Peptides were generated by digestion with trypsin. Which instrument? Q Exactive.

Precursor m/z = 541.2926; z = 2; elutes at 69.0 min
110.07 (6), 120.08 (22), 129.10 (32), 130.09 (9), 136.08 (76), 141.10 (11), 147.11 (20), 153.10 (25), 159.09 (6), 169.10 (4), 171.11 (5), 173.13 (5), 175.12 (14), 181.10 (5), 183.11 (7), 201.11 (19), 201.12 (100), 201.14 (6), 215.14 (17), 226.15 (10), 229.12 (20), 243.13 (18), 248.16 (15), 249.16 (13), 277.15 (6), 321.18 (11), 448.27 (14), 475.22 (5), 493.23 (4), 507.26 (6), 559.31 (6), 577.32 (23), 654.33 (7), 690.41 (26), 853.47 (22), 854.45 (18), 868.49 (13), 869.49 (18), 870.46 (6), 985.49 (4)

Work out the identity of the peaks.
mz,ion
147.11,y1
248.16,y2
448.27,y4
577.32,y5
690.41,y6
853.47,y7
229.12,b2
129.10,y1-H2O
130.09,y1-NH3
559.31,y5-H2O
201.12,a2
215.14,LT internal
243.13,LE internal
249.16,LY-CO internal
277.15,LY internal
493.23,YLES internal
136.08,Imm-Y

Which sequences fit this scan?
DLYLESLTK (confidence 99%)

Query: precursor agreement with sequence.
Against the calculated m/z of 541.2924, the error is +0.3 ppm.

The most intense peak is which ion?
That's a2 at m/z 201.12, in other words the first 2 residues (DL), charge 1+, minus CO.